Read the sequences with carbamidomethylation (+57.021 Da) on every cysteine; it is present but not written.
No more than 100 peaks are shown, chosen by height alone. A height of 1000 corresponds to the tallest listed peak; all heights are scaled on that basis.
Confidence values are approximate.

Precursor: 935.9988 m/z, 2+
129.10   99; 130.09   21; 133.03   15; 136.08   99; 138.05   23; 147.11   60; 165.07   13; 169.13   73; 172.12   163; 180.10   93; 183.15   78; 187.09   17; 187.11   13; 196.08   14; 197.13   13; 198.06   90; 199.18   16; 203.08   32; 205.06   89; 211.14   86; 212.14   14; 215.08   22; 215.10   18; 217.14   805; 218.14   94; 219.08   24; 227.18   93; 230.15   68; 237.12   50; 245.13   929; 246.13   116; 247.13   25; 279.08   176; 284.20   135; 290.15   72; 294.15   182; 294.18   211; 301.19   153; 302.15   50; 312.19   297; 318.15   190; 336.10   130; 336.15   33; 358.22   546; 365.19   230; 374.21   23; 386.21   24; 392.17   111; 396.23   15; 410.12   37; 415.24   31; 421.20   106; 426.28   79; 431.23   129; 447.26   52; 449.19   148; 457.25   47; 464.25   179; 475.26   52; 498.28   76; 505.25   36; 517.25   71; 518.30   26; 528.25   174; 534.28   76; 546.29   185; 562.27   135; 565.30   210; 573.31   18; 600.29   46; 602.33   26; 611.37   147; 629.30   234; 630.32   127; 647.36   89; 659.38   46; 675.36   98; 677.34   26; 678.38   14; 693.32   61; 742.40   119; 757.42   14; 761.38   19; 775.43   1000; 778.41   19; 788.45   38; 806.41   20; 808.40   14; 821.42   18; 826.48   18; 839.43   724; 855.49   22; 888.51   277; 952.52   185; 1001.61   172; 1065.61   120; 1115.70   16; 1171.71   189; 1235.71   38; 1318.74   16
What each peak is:
y1 +K 147.11
y2 +M[+15.9949] 294.15
y3 +A 365.19
y4 +Y 528.25
y5 +T 629.30
y7 +PL 839.43
y8 +L 952.52
y9 +L 1065.61
y11 +GL 1235.71
b2 +ML 245.13
b3 +L 358.22
b6 +MM[+15.9949]G 693.32
b7 +L 806.41
y1-H2O 129.10
y1-NH3 130.09
y2-CH4SO 230.15
y3-CH4SO 301.19
y4-CH4SO 464.25
y5-CH4SO 565.30
y6-CH4SO 678.38
y7-CH4SO 775.43
y7-H2O 821.42
y8-CH4SO 888.51
y9-CH4SO 1001.61
y11-CH4SO 1171.71
y12-CH4SO 1318.74
b7-CH4SO 742.40
b8-CH4SO 855.49
a2 217.14
a7 778.41
int. GLL 284.20
int. PLT-H2O 294.18
int. PLT 312.19
int. M[+15.9949]GL 318.15
int. MM[+15.9949]G 336.10
int. TYA 336.15
int. LMM[+15.9949] 392.17
int. M[+15.9949]GLL 431.23
int. LMM[+15.9949]G 449.19
int. LLMM[+15.9949] 505.25
int. PLTYA 546.29
Imm-Y 136.08
a2 iso1 218.14
b2 iso1 246.13
Candidate: MLLMM[+15.9949]GLLLPLTYAM[+15.9949]K (50%); or MLLM[+15.9949]MGLLLPLTYAM[+15.9949]K (45%)
The doubt is over which residue is modified.
Species: Mus musculus | Precursor neutral mass: 1869.983 Da

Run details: The biological material was derived from Mus musculus. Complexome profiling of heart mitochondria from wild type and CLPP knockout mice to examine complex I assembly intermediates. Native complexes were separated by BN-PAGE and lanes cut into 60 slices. The sample: material: heart mitochondria; extract: digitonin, BN-PAGE gel slices. The protein sample was treated with trypsin for digestion. The instrument in this experiment was Q Exactive. Fragment peaks have been charge-reduced to 1+ wherever their charge could be determined.